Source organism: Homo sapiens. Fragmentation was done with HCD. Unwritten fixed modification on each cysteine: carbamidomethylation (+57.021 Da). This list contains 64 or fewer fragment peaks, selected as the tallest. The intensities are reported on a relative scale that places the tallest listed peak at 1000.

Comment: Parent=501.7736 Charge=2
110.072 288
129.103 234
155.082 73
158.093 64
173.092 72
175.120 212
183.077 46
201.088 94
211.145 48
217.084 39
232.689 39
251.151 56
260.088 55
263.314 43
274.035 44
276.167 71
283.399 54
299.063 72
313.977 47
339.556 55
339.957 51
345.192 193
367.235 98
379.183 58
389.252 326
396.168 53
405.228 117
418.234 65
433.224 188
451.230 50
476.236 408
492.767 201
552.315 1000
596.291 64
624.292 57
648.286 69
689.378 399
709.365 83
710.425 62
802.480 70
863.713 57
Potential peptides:
  EALHYLTR (near certain)
Calculated monoisotopic mass: 1001.5294 Da | Backbone bonds with an ion: 6 of 7 | From protein: Protein SET (SET, Q01105) | Species: Homo sapiens | Order taken from the database: E1-A2
Assigned peaks: 552.32 (y4) | 689.38 (y5) | 389.25 (y3) | 110.07 (H immonium) | 175.12 (y1) | 492.77 (p-H2O 2+) | 345.19 (y5 2+) | 433.22 (b4-H2O) | 201.09 (b2) | 709.37 (b6-H2O) | 173.09 (a2) | 276.17 (y2) | 158.09 (y1-NH3) | 596.29 (b5-H2O) | 251.15 (int. LH) | 451.23 (b4) | 183.08 (b2-H2O)